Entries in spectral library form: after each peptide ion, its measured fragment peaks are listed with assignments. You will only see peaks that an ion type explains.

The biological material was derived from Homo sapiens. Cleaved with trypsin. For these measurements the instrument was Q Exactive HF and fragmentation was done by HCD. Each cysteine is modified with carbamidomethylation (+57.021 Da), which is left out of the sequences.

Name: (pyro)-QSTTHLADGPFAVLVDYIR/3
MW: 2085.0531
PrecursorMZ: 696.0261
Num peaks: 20
175.1187 39 y1
185.1642 26 internal VL-28
199.0714 6 b2
213.1596 7 internal VL
288.2068 8 y2
322.1864 64 internal HLA
451.2672 49 y3
496.2235 9 b10^2
538.2282 15 b5
566.2915 40 y4
651.3099 13 b6
665.3607 83 y5
722.3475 15 b7
778.4494 92 y6
837.3849 13 b8
877.5089 34 y7
894.3918 100 b9
948.5499 12 y8
1138.5153 35 b11
1209.5488 37 b12
Assignment confidence: 99%